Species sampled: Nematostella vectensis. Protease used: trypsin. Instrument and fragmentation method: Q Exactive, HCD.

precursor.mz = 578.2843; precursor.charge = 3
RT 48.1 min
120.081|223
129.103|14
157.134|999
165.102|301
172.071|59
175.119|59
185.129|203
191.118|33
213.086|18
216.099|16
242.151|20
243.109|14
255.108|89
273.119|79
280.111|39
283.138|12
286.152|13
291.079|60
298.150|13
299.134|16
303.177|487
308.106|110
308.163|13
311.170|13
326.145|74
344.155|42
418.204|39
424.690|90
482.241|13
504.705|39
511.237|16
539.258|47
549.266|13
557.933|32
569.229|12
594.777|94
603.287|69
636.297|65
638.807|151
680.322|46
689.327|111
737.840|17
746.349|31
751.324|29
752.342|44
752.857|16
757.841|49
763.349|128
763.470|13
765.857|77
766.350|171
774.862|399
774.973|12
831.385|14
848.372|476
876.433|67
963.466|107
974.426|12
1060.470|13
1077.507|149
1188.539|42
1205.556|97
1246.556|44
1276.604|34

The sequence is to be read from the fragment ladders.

Since the precursor at m/z 578.2843 has charge 3+, its neutral mass is 1731.831 Da.

y ladder (C-terminus first), start = water + proton (19.018):
y1 175.119: +156.101 = R
y2 303.177: +128.058 = Q
y3 418.204: +115.027 = D
y ion 763.349: +345.145 = an unread stretch
y ion 876.433: +113.084 = L/I
y ion 963.466: +87.033 = S
y ion 1077.507: +114.041 = N
y ion 1205.556: +128.049 = Q
y ion 1276.604: +71.048 = A
Remainder from the last y ion to MH+: 456.23 = an unread stretch

b ladder (N-terminus first), start = proton (1.007):
b2 185.129: +184.122 = a gap (could be A + L/I, in either order)
b3 242.151: +57.022 = G

Joining the ladders at b 242.151 and y 1276.604: 215.09 = a gap (could be N + T, or Q + S, in either order)

So far the sequence reads [gap 184.122]G[gap 215.09]AQNSL[gap 345.145]DQR, with masses in place of the unread parts. Mass does not tell L from I, so L stands for either.

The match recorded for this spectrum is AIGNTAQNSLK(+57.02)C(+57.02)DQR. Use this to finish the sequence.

184.122: AI, 184.121 by calculation
215.09: NT, 215.091 by calculation
345.145: K(+57.02)C(+57.02), 345.147 by calculation
Calculated mass 1731.832 Da; observed 1731.831 Da.

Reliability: fairly high
Marked peaks: 157.134 = a2, 303.177 = y2, 774.862 = y13 2+, 185.129 = b2, 766.350 = y13-NH3 2+, 638.807 = y10 2+, 1077.507 = y8, 763.349 = y5, 689.327 = y11 2+, 963.466 = y7, 1205.556 = y9, 594.777 = y9-NH3 2+, 255.108 = internal GNT-H2O, 273.119 = internal GNT, 765.857 = y13-H2O 2+, 603.287 = y9 2+, 876.433 = y6, 175.119 = y1, 172.071 = internal GN, 539.258 = y8 2+, 680.322 = y11-H2O 2+, 1188.539 = y9-NH3, 344.155 = internal GNTA, 418.204 = y3, 1276.604 = y10, 746.349 = y12 2+, 242.151 = b3, 737.840 = y12-NH3 2+, 216.099 = internal NT, 243.109 = internal QN, 482.241 = y7 2+, 286.152 = y2-NH3